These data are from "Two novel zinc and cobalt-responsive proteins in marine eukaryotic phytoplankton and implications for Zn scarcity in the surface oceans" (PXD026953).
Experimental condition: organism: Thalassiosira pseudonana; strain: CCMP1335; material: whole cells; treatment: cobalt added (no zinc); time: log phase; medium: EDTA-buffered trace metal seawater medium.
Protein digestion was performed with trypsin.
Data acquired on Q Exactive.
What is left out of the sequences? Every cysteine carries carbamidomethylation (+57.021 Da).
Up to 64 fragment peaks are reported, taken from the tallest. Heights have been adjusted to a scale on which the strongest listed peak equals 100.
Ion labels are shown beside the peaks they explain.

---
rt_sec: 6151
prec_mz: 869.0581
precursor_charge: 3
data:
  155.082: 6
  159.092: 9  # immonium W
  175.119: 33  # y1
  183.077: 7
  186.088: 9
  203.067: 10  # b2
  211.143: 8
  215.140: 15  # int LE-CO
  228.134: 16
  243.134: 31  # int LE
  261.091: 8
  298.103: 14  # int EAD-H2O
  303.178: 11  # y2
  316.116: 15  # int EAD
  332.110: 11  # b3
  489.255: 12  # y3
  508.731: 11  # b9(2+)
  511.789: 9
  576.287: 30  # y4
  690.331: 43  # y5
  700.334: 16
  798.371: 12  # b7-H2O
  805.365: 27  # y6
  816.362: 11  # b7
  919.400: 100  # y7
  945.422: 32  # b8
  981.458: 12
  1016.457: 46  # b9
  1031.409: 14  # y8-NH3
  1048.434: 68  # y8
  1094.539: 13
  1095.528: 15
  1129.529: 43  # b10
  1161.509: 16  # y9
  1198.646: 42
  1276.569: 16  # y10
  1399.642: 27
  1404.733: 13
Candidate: SDEQDKLEAIEADLENDNSWQR, very strong
Error: -2.0 ppm | Explained intensity: 76% | Backbone bonds with an ion: 16 of 21 | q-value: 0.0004 | Protein: Clathrin light chain (THAPSDRAFT_10527, B8LCW8)